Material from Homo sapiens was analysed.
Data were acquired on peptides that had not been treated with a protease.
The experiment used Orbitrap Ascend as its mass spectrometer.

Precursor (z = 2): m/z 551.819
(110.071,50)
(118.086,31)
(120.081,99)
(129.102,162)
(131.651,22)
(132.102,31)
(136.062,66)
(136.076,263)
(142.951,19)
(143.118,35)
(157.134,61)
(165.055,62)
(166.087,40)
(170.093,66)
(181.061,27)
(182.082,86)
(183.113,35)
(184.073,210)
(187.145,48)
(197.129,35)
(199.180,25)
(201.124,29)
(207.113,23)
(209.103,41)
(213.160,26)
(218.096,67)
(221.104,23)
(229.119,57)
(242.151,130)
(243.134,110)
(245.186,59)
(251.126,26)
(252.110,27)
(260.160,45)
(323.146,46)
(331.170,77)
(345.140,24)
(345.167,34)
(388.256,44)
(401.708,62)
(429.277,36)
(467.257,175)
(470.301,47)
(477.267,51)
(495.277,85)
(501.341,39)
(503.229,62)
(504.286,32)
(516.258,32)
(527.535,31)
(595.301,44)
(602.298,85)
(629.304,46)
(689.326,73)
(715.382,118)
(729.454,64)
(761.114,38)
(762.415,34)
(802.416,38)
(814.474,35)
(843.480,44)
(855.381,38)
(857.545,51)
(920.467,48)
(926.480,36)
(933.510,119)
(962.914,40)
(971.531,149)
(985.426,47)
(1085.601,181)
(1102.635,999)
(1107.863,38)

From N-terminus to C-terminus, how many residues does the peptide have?
Residue count: 9.

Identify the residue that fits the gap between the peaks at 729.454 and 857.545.
The step is 128.091; lysine (K) has residue mass 128.095 and matches it.

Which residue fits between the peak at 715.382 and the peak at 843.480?
gap=128.098; residue=lysine (K); residue mass=128.095

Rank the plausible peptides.
- NMKEVLKQL: 0.99

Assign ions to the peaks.
132.102  y1+
218.096  a2+
242.151  y2-H2O+
243.134  y2-NH3+
260.160  y2+
388.256  y3+
429.277  y7++
477.267  b8-H2O++
501.341  y4+
503.229  b4+
602.298  b5+
715.382  b6+
729.454  y6+
843.480  b7+
857.545  y7+
971.531  b8+
1102.635  precursor+

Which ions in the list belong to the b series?
b4, b5, b6, b7 and b8.

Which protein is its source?
Adenomatous polyposis coli protein (APC, P25054), residues 43 to 51.